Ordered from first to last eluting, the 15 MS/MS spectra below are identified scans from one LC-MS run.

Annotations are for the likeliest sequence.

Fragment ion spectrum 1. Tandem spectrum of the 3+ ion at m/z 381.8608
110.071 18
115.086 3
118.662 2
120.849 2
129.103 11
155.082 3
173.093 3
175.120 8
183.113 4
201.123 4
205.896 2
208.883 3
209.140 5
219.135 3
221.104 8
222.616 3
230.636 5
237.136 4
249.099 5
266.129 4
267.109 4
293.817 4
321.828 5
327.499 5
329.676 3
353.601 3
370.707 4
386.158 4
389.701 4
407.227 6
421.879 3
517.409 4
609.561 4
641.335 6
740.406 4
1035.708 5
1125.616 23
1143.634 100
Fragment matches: 219.135 (y2+), 641.335 (y5+), 740.406 (y6+), 370.707 (y6++), 267.109 (b2+), 201.123 (y2-H2O+), 249.099 (b2-H2O+), 386.158 (b3-H2O+), 110.071 (imm. H)
Possible sequences:
1) EHHVERHTV | confident
Modifications: none
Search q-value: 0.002
Protein match: Uncharacterized protein KIAA1671 (KIAA1671, Q9BY89)
Protein positions: 616-624
Species: Homo sapiens
Order taken from the database: E1-H2, E5-H7, T8-V9

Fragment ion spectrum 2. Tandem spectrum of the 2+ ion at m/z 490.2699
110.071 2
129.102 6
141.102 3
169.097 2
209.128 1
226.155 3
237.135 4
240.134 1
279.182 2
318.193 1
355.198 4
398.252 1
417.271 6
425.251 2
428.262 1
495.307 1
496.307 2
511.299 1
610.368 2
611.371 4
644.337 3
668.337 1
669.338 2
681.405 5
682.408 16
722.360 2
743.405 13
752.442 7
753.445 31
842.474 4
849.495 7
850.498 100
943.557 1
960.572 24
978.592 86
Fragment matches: 428.262 (y4+), 644.337 (y6+), 743.405 (y7+), 842.474 (y8+), 237.135 (b2+), 318.193 (b3-H2O+), 110.071 (imm. H)
Possible sequences:
1) HVVSEGVPR | fairly confident
Modifications: none
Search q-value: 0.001
Protein match: Biogenesis of lysosome-related organelles complex 1 subunit 4 (BLOC1S4, Q9NUP1)
Protein positions: 112-120
Species: Homo sapiens
Order taken from the database: S4-E5, G6-R9
Looks chimeric with: KPAAVRPPAA (2+), giving 226.155 (b2+), 355.198 (y4+), 511.299 (y5+), 610.368 (y6+), 681.405 (y7+), 752.442 (y8+), 849.495 (y9+)

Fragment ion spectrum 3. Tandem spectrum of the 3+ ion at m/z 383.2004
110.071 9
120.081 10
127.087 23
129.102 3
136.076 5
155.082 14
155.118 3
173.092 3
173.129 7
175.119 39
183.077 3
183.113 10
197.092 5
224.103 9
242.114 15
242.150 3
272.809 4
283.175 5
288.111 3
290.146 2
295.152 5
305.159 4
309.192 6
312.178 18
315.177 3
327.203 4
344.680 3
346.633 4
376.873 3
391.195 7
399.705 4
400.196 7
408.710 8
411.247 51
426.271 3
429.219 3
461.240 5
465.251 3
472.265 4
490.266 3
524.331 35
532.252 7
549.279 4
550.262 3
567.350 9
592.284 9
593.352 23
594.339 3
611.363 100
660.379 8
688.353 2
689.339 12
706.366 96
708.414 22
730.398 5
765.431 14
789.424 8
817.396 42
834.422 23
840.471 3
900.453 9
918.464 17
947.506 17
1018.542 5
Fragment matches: 175.119 (y1+), 290.146 (y2+), 305.159 (y4++), 706.366 (y5+), 834.422 (y6+), 947.506 (y7+), 1018.542 (y8+), 429.219 (y3-NH3+), 592.284 (y4-NH3+), 688.353 (y5-H2O+), 689.339 (y5-NH3+), 344.680 (y5-H2O++), 817.396 (y6-NH3+), 408.710 (y6-H2O++), 465.251 (y7-H2O++), 183.077 (b2-H2O+), 173.092 (a2+), 532.252 (int PYRD), 136.076 (imm. Y)
Possible sequences:
1) EAIQPYRDR | confident
Modifications: none
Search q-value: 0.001
Protein match: E3 ubiquitin-protein ligase TRIM15 (TRIM15, Q9C019)
Protein positions: 121-129
Species: Homo sapiens
Order taken from the database: Y6-R7

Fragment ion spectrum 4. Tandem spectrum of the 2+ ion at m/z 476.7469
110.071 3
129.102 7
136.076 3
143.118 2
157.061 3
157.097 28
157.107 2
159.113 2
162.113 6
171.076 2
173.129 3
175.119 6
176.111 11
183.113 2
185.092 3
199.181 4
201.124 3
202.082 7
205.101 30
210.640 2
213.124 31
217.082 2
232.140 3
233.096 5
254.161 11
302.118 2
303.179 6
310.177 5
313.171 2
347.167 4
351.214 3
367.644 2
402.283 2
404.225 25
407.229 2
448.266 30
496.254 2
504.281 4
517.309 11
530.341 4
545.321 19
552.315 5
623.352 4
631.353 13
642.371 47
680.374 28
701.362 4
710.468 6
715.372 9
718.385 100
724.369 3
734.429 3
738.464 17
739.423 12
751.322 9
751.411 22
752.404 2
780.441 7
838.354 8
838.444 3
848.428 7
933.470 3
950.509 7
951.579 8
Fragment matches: 175.119 (y1+), 552.315 (y4+), 623.352 (y5+), 680.374 (y6+), 751.411 (y7+), 838.444 (y8+), 202.082 (b2+), 157.107 (y1-H2O+), 136.076 (imm. Y)
Possible sequences:
1) NSAGATYIR | fairly confident
Modifications: none
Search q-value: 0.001
Protein match: Signal recognition particle subunit SRP72 (SRP72, O76094)
Protein positions: 523-531
Species: Homo sapiens
Order taken from the database: T6-I8

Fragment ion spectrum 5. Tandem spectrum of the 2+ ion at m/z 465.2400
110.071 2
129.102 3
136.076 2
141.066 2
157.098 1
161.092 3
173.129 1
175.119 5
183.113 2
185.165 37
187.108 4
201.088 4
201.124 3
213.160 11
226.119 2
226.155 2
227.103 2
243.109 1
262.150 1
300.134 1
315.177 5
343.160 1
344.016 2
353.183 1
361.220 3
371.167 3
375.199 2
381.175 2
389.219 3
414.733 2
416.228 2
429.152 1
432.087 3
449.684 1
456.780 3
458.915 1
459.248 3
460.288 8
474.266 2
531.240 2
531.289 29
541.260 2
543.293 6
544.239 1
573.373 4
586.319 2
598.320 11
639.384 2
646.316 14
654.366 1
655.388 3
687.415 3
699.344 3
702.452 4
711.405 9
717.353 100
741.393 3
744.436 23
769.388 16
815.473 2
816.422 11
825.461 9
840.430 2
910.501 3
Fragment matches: 161.092 (y2+), 541.260 (y6+), 226.155 (b2+), 389.219 (b3+), 543.293 (b5+), 769.388 (b7+), 840.430 (b8+), 361.220 (a3+), 741.393 (a7+), 136.076 (imm. Y)
Possible sequences:
1) KPYPGPEAA | fairly confident
Modifications: none
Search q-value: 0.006
Protein match: Phospholipid phosphatase-related protein type 2 (PLPPR2, Q96GM1)
Protein positions: 58-66
Species: Homo sapiens
Order taken from the database: K1-P2, P4-G5, P6-E7
Looks chimeric with: NAGNIVVSR (2+), giving 175.119 (y1+), 243.109 (b3+), 262.150 (y2+), 460.288 (y4+), 573.373 (y5+), 687.415 (y6+), 744.436 (y7+), 815.473 (y8+)

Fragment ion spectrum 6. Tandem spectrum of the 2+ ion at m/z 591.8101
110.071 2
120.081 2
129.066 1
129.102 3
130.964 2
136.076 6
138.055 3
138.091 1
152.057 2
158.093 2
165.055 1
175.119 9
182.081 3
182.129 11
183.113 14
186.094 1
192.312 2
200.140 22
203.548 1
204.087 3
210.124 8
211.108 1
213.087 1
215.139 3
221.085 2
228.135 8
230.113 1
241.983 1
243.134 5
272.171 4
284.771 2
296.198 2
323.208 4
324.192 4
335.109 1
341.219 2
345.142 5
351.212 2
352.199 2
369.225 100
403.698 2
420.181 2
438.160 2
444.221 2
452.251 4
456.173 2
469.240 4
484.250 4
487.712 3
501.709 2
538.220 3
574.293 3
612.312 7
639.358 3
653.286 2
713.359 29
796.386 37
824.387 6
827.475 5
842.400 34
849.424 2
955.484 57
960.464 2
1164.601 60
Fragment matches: 175.119 (y1+), 272.171 (y2+), 369.225 (y3+), 484.250 (y4+), 612.312 (y5+), 713.359 (y6+), 842.400 (y7+), 955.484 (y8+), 228.135 (b2+), 341.219 (b3+), 158.093 (y1-NH3+), 351.212 (y3-H2O+), 352.199 (y3-NH3+), 824.387 (y7-H2O+), 469.240 (y8-H2O++), 210.124 (b2-H2O+), 211.108 (b2-NH3+), 323.208 (b3-H2O+), 324.192 (b3-NH3+), 452.251 (b4-H2O+), 796.386 (b7-H2O+), 200.140 (a2+), 213.087 (int DP), 215.139 (int IE-CO), 230.113 (int TQ), 243.134 (int IE), 345.142 (int TQD)
Possible sequences:
1) QVIETQDPPR | confident
Modifications: none
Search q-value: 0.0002
Protein match: Indian hedgehog protein (IHH, Q14623)
Protein positions: 258-267
Species: Homo sapiens
Order taken from the database: Q1-V2

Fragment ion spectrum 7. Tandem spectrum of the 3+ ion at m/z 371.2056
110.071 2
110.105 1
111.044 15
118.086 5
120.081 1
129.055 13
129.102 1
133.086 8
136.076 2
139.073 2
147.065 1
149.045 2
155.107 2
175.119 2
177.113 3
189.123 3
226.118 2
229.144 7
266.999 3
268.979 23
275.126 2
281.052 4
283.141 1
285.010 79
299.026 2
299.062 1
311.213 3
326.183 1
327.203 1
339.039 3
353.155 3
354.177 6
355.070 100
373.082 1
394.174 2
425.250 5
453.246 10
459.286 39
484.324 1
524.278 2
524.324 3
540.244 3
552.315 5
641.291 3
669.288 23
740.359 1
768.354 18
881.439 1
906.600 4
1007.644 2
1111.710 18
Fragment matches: 118.086 (y1+), 275.126 (b2+), 540.244 (b4+), 669.288 (b5+), 768.354 (b6+), 881.439 (b7+), 394.174 (b3-H2O+), 641.291 (a5+), 740.359 (a6+), 110.071 (imm. H)
Possible sequences:
1) HHHQEVILV | fairly confident
Modifications: none
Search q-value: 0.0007
Protein match: Transcriptional repressor protein YY1 (YY1, P25490)
Protein positions: 98-106
Species: Homo sapiens
Order taken from the database: H3-Q4

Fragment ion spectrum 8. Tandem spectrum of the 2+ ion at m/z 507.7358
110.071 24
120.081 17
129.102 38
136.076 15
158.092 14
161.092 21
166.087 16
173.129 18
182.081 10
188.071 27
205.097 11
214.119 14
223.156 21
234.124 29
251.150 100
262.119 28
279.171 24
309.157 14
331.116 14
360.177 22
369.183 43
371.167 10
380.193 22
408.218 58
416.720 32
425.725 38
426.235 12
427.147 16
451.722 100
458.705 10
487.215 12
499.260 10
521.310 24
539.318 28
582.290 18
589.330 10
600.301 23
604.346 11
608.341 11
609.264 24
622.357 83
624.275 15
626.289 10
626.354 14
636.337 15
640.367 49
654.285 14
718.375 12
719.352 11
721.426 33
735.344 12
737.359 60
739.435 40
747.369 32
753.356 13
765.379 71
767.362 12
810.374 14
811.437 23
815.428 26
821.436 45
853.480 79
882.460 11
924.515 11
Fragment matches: 205.097 (y1+), 262.119 (y2+), 654.285 (b7+), 753.356 (b8+), 810.374 (b9+), 626.289 (a7+), 110.071 (imm. H)
Possible sequences:
1) AHAASDTVGW | fairly confident
Modifications: none
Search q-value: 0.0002
Protein match: Adenylate cyclase type 3 (ADCY3, O60266)
Protein positions: 162-171
Species: Homo sapiens
Order taken from the database: A1-T7
Looks chimeric with: LHEDGGKLF (2+), giving 166.087 (y1+), 251.150 (b2+), 279.171 (y2+), 380.193 (b3+), 521.310 (y5+), 609.264 (b6+), 636.337 (y6+), 737.359 (b7+), 765.379 (y7+)

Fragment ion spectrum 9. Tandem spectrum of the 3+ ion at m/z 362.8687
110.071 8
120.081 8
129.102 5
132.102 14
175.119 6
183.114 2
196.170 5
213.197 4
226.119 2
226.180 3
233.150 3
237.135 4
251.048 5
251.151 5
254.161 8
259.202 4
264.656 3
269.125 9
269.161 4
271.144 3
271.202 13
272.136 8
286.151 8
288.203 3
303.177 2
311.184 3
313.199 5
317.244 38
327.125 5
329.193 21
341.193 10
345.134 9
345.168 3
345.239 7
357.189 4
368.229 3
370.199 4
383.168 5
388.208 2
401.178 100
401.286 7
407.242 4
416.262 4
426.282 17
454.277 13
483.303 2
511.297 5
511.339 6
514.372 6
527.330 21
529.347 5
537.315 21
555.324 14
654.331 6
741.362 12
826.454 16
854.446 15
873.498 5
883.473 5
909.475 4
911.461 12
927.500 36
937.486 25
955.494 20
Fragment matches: 132.102 (y1+), 233.150 (y2+), 286.151 (b2+), 401.178 (b3+), 654.331 (b5+), 741.362 (b6+), 854.446 (b7+), 955.494 (b8+), 269.125 (b2-NH3+), 383.168 (b3-H2O+), 937.486 (b8-H2O+), 826.454 (a7+), 927.500 (a8+), 357.189 (precursor-NH3+++), 341.193 (int PRS), 454.277 (int PRSL), 555.324 (int PRSLT)
Possible sequences:
1) ERDPRSLTL | confident
Modifications: none
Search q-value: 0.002
Protein match: Alpha-mannosidase 2C1 (MAN2C1, Q9NTJ4)
Protein positions: 136-144
Species: Homo sapiens
Order taken from the database: E1-R2, P4-R5

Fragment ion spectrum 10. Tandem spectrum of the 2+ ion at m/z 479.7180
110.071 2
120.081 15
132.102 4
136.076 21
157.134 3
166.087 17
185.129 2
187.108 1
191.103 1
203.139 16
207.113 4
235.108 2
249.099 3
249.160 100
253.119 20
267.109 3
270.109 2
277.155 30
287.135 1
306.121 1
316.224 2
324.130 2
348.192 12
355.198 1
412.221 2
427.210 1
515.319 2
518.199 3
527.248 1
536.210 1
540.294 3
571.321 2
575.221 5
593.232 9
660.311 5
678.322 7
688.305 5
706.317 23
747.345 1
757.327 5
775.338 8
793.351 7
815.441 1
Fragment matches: 166.087 (y1+), 253.119 (y2+), 267.109 (b2+), 324.130 (b3+), 536.210 (b5+), 593.232 (b6+), 706.317 (b7+), 793.351 (b8+), 235.108 (y2-H2O+), 348.192 (y3-H2O+), 249.099 (b2-H2O+), 306.121 (b3-H2O+), 518.199 (b5-H2O+), 575.221 (b6-H2O+), 688.305 (b7-H2O+), 775.338 (b8-H2O+), 678.322 (a7+), 270.109 (int GPD), 110.071 (imm. H), 120.081 (imm. F)
Possible sequences:
1) EHGPDGISF | confident
Modifications: none
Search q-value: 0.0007
Protein match: Xanthine dehydrogenase/oxidase (XDH, P47989)
Protein positions: 291-299
Species: Homo sapiens
Order taken from the database: E1-H2, P4-D5

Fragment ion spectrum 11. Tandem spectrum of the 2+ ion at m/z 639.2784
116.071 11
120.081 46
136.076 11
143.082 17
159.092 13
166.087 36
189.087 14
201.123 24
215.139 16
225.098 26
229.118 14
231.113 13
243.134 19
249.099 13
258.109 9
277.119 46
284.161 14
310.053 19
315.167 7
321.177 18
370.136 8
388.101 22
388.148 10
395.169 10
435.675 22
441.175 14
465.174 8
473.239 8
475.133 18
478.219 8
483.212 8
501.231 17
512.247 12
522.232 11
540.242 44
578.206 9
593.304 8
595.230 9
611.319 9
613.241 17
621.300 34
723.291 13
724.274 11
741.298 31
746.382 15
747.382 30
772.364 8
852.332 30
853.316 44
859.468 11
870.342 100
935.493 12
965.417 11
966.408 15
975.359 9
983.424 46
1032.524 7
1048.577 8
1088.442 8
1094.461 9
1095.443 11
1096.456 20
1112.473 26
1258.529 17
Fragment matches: 166.087 (y1+), 395.169 (b3+), 613.241 (b5+), 741.298 (b6+), 870.342 (b7+), 435.675 (b7++), 983.424 (b8+), 1112.473 (b9+), 277.119 (y2-H2O+), 249.099 (b2-NH3+), 465.174 (b4-NH3+), 595.230 (b5-H2O+), 723.291 (b6-H2O+), 724.274 (b6-NH3+), 852.332 (b7-H2O+), 853.316 (b7-NH3+), 965.417 (b8-H2O+), 966.408 (b8-NH3+), 483.212 (b8-H2O++), 1094.461 (b9-H2O+), 1095.443 (b9-NH3+), 215.139 (int EL-CO), 243.134 (int EL), 258.109 (int QE), 120.081 (imm. F)
Possible sequences:
1) QHESMQELEF | confident
Modifications: none
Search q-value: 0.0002
Protein match: Serine/threonine-protein kinase TAO1 (TAOK1, Q7L7X3)
Protein positions: 655-664
Species: Homo sapiens
Order taken from the database: Q1-E3, S4-M5

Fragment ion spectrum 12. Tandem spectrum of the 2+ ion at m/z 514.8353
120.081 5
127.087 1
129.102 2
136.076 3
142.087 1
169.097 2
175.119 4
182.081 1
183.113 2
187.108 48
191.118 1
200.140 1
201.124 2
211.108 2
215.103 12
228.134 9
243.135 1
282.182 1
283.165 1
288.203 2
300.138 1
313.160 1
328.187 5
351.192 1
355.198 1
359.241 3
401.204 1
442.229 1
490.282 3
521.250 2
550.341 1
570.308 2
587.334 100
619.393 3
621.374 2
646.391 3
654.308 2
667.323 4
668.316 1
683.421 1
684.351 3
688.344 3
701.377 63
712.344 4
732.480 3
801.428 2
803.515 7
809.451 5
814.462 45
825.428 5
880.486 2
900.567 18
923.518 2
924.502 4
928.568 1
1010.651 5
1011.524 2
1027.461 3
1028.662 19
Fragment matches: 359.241 (y3+), 619.393 (y5+), 732.480 (y6+), 803.515 (y7+), 900.567 (y8+), 1028.662 (precursor+), 120.081 (imm. F)
Possible sequences:
1) KPAIIFRIA | fairly confident
Modifications: none
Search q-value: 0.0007
Protein match: Host cell factor 1 (HCFC1, P51610)
Protein positions: 1976-1984
Species: Homo sapiens
Order taken from the database: I5-F6, R7-A9
Looks chimeric with: DVINPMALR (2+), giving 175.119 (y1+), 215.103 (b2+), 288.203 (y2+), 328.187 (b3+), 442.229 (b4+), 490.282 (y4+), 587.334 (y5+), 701.377 (y6+), 814.462 (y7+)

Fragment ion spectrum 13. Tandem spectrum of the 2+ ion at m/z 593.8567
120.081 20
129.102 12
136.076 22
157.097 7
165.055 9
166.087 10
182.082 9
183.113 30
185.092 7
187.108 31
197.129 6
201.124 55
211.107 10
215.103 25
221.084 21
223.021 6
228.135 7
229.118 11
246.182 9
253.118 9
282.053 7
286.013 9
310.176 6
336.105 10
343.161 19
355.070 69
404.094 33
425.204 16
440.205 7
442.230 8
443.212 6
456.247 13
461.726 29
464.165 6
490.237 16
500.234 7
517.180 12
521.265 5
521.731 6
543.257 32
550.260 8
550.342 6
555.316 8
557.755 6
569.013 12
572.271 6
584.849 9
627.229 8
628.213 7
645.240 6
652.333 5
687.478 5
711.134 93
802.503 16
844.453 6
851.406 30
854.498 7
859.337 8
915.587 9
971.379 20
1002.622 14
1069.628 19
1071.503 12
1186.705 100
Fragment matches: 246.182 (y2+), 687.478 (y6+), 802.503 (y7+), 915.587 (y8+), 1002.622 (y9+), 550.342 (y10++), 185.092 (b2+), 500.234 (b5+), 1069.628 (b10+), 157.097 (a2+), 584.849 (precursor-H2O++), 1186.705 (precursor+)
Possible sequences:
1) SPSLDLSKIKV | fairly confident
Modifications: none
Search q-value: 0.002
Protein match: Filamin-A (FLNA, P21333)
Protein positions: 966-976
Species: Homo sapiens
Order taken from the database: L6-I9

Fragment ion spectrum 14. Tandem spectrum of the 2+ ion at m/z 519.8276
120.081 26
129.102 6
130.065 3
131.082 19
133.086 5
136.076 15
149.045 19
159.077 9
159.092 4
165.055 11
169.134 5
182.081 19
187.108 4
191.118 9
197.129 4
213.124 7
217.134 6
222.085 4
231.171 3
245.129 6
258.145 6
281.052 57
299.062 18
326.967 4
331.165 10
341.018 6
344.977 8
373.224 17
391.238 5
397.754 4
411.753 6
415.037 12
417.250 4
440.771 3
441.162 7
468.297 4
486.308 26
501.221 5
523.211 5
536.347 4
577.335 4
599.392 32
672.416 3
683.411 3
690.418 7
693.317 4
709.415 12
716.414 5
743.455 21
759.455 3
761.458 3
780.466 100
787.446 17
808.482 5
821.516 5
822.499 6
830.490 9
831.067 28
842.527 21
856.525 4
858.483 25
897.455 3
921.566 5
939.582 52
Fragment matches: 231.171 (y2+), 417.250 (y3+), 672.416 (y5+), 743.455 (y6+), 842.527 (y7+), 939.582 (y8+), 197.129 (b2+), 808.482 (b7+), 921.566 (b8+), 169.134 (a2+), 159.092 (imm. W)
Possible sequences:
1) VPVARVWLV | confident
Modifications: none
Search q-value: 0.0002
Protein match: Insulin-like growth factor-binding protein 1 (IGFBP1, P08833)
Protein positions: 4-12
Species: Homo sapiens
Order taken from the database: R5-V6
Looks chimeric with: SAVPFKILY (2+), giving 159.077 (b2+), 182.081 (y1+), 258.145 (b3+), 536.347 (y4+), 683.411 (y5+), 780.466 (y6+), 856.525 (b8+)

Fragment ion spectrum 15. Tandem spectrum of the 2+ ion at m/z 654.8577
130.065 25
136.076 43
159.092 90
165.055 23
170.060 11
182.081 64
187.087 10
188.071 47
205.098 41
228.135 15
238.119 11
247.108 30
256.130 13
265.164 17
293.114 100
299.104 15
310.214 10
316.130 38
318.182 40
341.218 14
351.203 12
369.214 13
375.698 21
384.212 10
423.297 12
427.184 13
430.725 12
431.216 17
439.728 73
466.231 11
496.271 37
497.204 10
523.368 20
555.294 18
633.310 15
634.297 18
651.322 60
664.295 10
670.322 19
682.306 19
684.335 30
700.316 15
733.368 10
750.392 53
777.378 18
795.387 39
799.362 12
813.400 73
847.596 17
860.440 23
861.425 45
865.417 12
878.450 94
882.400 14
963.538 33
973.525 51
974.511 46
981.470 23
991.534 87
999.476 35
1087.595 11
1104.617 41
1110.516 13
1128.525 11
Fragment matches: 205.098 (y1+), 318.182 (y2+), 651.322 (b6+), 750.392 (b7+), 375.698 (b7++), 878.450 (b8+), 439.728 (b8++), 991.534 (b9+), 496.271 (b9++), 1104.617 (b10+), 187.087 (y1-H2O+), 633.310 (b6-H2O+), 634.297 (b6-NH3+), 733.368 (b7-NH3+), 860.440 (b8-H2O+), 861.425 (b8-NH3+), 430.725 (b8-H2O++), 431.216 (b8-NH3++), 973.525 (b9-H2O+), 974.511 (b9-NH3+), 1087.595 (b10-NH3+), 963.538 (a9+), 228.135 (int VQ), 341.218 (int IVQ), 159.092 (imm. W)
Possible sequences:
1) QHQSGIVQLLW | confident
Modifications: none
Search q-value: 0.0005
Protein match: Angio-associated migratory cell protein (AAMP, Q13685)
Protein positions: 356-366
Species: Homo sapiens
Order taken from the database: Q1-I6

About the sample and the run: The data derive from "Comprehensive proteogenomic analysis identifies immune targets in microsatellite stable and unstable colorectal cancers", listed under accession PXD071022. Taxonomy: Homo sapiens. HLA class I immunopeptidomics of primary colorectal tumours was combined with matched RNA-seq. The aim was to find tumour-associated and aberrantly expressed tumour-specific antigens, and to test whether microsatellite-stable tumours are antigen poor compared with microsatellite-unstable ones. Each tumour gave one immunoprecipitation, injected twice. Experimental condition: material: primary tumor tissue (colon); clinical group: colorectal adenocarcinoma; extract: HLA class I peptides (W6/32 immunoprecipitation). Digestion: none; peptides measured without protease treatment. What were the spectra measured on? Orbitrap Ascend.